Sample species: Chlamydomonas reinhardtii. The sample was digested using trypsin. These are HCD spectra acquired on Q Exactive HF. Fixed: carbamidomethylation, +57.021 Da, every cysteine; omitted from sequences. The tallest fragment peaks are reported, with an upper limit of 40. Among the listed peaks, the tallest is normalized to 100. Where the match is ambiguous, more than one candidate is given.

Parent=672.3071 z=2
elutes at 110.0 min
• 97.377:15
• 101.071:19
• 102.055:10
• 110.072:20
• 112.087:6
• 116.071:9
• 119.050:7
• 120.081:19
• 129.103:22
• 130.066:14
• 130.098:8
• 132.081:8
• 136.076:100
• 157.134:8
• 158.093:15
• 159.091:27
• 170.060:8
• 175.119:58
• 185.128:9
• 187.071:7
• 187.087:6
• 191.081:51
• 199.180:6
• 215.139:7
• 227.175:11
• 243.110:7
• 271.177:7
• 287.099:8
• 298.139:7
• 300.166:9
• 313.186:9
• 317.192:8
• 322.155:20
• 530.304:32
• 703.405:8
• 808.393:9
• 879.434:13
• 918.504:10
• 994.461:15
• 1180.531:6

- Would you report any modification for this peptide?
  No modifications to list.

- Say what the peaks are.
    175.119 y1 +R
  530.304 y5
  808.393 y7 +YD
  879.434 y8 +A
  994.461 y9 +D
  1180.531 y10 +W
  158.093 y1-NH3
  271.177 y2-NH3
  322.155 a2
  157.134 int. AI-CO
  185.128 int. AI
  187.071 int. DA
  243.110 int. GNA
  287.099 int. DGN
  112.087 Imm-R-NH3
  136.076 Imm-Y
  159.091 Imm-W

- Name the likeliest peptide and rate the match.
  YWDAYDGNAIR
Confidence: 0.99
Alternatives: none

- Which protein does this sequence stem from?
  Cilia- and flagella-associated protein 52 (CFAP52, A8ILK1), residues 518 to 528; the same sequence is also encoded elsewhere (other genes: 1).

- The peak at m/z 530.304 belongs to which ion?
  m/z 530.304 is identified as y5, representing the last 5 residues (GNAIR), charge 1+.

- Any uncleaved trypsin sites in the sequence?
  Zero.

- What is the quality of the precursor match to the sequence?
  Calculated m/z 672.3044 implies an error of +4.0 ppm.